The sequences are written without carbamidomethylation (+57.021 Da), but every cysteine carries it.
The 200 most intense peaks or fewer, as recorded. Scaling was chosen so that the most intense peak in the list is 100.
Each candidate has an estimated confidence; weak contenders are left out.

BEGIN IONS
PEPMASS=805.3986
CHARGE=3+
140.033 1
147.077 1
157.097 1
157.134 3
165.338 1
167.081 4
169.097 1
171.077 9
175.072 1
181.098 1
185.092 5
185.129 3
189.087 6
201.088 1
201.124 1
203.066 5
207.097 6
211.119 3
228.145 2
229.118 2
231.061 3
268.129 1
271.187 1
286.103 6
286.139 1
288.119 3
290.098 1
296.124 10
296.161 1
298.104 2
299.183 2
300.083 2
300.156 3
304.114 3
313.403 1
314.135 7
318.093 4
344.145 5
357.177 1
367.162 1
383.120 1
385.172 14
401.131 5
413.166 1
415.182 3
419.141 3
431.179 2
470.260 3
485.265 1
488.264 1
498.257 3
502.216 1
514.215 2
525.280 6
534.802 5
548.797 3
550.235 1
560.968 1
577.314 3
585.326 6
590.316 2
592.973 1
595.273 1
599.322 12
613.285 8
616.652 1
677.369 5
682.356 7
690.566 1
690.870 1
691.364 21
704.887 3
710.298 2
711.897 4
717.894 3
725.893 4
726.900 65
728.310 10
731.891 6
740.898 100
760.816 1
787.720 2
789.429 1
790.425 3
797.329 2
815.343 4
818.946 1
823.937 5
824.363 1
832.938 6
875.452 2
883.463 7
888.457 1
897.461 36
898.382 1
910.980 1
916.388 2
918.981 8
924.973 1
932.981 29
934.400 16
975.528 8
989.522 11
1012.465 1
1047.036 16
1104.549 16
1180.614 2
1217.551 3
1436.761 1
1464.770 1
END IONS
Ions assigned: y2 (207.10), y5 (550.24), y9 (934.40), y12 (1217.55), b2 (228.15), b3 (299.18), b5 (525.28), b10++ (548.80), b11++ (599.32), b13++ (691.36), b14++ (740.90), b15++ (789.43), b16++ (832.94), b17++ (897.46), b18++ (932.98), b19++ (989.52), b20++ (1047.04), b21++ (1104.55), y2-H2O (189.09), y3-H2O (304.11), y4-H2O (419.14), y9-H2O (916.39), b2-NH3 (211.12), b11-NH3 (1180.61), b11-H2O++ (590.32), b13-H2O++ (682.36), b14-H2O++ (731.89), b16-H2O++ (823.94), b17-H2O++ (888.46), a3 (271.19), int. PS-CO (157.10), int. AL-CO (157.13), int. PS-H2O (167.08), int. AP (169.10), int. DS-CO (175.07), int. PS (185.09), int. AL (185.13), int. EA (201.09), int. VT (201.12), int. DS (203.07), int. LD (229.12), int. DD (231.06), int. TPS-H2O (268.13), int. TPS (286.14), int. SEA (288.12), int. PSE-H2O (296.12), int. DDS-H2O (300.08), int. ALD (300.16), int. PSE (314.14), int. DDS (318.09), int. LDD (344.15), int. PSEA (385.17), int. ALDD (415.18), int. LDDS (431.18), int. PSEAL (498.26), int. PSEALD (613.29)
Likeliest peptide: ARAPETRSQVTPSVPSEALDDST
Assignment confidence: 0.99
Precursor mass error: +0.8 ppm; Explained intensity: 68%; Bonds covered: 14 of 22

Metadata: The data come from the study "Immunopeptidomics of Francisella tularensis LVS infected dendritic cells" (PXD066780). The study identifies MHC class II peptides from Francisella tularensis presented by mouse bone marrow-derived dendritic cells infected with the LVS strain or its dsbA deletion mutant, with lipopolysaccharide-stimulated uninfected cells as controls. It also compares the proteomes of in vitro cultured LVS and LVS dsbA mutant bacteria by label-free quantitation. No protease was added before measurement. Acquisition was done on Q Exactive.